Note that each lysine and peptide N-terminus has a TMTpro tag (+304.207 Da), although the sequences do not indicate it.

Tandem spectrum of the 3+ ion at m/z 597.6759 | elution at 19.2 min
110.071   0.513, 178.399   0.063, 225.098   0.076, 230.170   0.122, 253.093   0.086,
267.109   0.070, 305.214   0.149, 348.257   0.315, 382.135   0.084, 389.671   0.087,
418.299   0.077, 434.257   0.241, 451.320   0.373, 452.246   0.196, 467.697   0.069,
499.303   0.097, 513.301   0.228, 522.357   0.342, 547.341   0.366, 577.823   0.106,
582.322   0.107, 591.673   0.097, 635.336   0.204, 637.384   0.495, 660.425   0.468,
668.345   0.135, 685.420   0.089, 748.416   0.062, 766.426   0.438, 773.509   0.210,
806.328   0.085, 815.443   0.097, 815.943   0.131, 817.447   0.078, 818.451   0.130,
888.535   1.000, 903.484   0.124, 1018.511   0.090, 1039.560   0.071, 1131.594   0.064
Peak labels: 110.071 is H immonium, 225.098 is internal DH-CO, 253.093 is internal DH, 267.109 is internal HE, 305.214 is cleaved tag, 382.135 is internal DHE, 434.257 is b(1), 451.320 is y(1), 452.246 is y(5)++, 513.301 is b(6)++, 522.357 is y(2), 547.341 is b(2), 577.823 is b(7)++, 591.673 is parent-H2O+++, 635.336 is b(8)++, 637.384 is y(3), 660.425 is b(3), 748.416 is y(4)-H2O, 766.426 is y(4), 773.509 is b(4), 888.535 is b(5), 903.484 is y(5), 1018.511 is y(6), 1131.594 is y(7)
Peptide: EILLDHEDAK [confident]
Calculated monoisotopic mass: 1790.0071 Da
Error: -0.7 ppm
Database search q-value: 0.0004
Organism: Saccharomyces cerevisiae

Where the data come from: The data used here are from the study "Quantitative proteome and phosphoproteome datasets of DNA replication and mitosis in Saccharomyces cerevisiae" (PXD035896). Biological source: Saccharomyces cerevisiae. Recorded for this sample: strain: W303; material: cells; genotype: wild type; medium: YEPD (yeast extract, peptone, glucose); method: TMT isobaric labelling. Proteolysis: trypsin. The fragments were produced by HCD.